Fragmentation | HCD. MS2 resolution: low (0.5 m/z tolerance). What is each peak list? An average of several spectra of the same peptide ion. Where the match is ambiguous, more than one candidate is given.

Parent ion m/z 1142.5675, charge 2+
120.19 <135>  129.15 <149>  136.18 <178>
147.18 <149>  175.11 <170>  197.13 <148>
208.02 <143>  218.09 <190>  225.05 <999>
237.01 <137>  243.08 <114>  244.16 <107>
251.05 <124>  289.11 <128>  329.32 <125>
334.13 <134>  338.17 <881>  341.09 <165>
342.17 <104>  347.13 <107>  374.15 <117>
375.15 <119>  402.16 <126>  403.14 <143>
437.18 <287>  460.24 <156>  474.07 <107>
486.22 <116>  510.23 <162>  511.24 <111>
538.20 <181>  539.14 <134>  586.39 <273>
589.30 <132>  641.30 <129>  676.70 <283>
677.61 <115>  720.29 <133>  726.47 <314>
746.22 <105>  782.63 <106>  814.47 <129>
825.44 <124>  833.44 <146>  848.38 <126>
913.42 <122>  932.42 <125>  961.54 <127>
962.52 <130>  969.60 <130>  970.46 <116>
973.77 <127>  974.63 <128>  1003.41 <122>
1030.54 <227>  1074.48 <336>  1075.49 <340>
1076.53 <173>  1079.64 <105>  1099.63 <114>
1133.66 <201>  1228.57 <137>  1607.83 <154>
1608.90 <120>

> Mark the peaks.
{"147.18": "y1 +K", "218.09": "y2 +A", "347.13": "y3 +E", "460.24": "y4 +L", "589.30": "y5 +E", "720.29": "y6 +M", "833.44": "y7 +I", "932.42": "y8 +V", "1003.41": "y9 +A", "1030.54": "y19^2", "225.05": "b2 +SH", "338.17": "b3 +I", "437.18": "b4 +V", "538.20": "b5 +T", "825.44": "b8 +GDD", "641.30": "b12^2", "726.47": "b14^2 +AV", "848.38": "b16^2 +IM", "969.60": "b18^2 +EL", "129.15": "y1-H2O", "197.13": "a2", "510.23": "a5", "1133.66": "prec-H2O^2", "136.18": "immonium Y"}

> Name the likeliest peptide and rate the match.
SHIVTGDDGHYVAVIMELEAK
Conf.: 99%
Other contenders: none